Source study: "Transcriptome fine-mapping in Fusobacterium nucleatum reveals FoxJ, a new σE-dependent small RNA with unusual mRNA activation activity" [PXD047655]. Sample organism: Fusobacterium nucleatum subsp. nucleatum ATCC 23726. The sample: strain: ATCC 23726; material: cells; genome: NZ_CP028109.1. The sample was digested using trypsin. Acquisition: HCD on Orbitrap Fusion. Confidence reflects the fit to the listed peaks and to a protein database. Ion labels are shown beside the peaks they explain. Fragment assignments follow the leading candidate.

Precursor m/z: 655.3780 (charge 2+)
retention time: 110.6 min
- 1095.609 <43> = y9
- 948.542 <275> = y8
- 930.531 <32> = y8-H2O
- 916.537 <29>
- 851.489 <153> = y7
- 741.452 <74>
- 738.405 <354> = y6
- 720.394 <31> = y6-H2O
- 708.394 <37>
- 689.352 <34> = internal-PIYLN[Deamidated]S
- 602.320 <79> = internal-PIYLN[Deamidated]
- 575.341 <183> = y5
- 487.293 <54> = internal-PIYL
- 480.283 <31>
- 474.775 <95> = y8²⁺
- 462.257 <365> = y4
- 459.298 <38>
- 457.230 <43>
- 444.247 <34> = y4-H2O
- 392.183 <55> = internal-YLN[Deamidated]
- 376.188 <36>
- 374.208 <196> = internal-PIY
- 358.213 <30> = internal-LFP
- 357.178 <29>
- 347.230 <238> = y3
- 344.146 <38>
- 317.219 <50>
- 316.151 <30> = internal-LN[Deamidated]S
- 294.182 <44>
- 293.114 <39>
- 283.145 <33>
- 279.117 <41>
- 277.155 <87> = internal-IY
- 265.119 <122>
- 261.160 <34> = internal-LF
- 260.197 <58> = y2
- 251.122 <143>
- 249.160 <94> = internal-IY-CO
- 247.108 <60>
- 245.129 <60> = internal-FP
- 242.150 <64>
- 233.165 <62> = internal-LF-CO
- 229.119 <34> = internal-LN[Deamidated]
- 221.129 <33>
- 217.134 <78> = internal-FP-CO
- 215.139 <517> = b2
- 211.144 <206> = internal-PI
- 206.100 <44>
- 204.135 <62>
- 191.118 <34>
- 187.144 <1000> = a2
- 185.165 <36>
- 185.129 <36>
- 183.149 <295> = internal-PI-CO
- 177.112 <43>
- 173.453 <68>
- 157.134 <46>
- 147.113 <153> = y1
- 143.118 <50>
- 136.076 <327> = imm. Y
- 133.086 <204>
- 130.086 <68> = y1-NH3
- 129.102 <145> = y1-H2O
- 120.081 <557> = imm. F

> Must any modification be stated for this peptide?
Yes, deamidation on N8.

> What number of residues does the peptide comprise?
11 residues.

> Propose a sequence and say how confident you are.
1. TLFPIYLN[Deamidated]SLK (confidence 99%)

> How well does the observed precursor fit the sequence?
theoretical_mz=655.3737; error=+6.5 ppm.

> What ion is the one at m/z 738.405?
Ion y6 is the peak at m/z 738.405: the last 6 residues (YLNSLK), charge 1+.

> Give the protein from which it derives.
BD-FAE-like domain-containing protein (HMPREF0397_0259, D5RAM4), residues 295 to 305.

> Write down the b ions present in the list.
b2.